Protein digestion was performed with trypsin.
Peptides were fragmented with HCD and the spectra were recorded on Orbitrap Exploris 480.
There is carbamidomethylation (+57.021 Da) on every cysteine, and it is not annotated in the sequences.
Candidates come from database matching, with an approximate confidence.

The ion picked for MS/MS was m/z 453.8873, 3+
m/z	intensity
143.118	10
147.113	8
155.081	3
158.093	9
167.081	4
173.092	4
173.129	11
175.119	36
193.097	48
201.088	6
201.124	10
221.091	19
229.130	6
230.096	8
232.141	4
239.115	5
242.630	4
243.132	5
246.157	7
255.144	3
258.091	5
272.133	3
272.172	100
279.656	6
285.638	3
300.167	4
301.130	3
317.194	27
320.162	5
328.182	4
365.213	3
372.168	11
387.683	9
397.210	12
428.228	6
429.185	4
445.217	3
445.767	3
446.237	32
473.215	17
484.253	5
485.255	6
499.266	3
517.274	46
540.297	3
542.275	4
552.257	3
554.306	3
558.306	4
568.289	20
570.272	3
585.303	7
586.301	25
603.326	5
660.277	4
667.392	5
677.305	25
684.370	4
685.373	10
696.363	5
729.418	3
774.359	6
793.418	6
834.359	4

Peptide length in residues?
12 residues long.

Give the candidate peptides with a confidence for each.
AYHTIPCAEAAR
Probability correct: 0.99

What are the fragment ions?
{"y1-NH3": 158.093, "int(AE-CO)": 173.092, "y1": 175.119, "int(AE)": 201.088, "y2-NH3": 229.130, "int(PC-CO)": 230.096, "int(HT)": 239.115, "y2": 246.157, "int(PC)": 258.091, "y3-NH3": 300.167, "int(YH)": 301.130, "y3": 317.194, "b3": 372.168, "y7^2": 387.683, "y4-H2O": 428.228, "a4": 445.217, "y4": 446.237, "b4": 473.215, "y5-H2O": 499.266, "y5": 517.274, "a5": 558.306, "b5-H2O": 568.289, "b5": 586.301, "y6-NH3": 660.277, "y6": 677.305, "y7": 774.359}
Probably co-isolated: GYVTPDPR (2+), giving b2 221.091, y2 272.172, b3 320.162, y4 484.253, y5 585.303, y6 684.370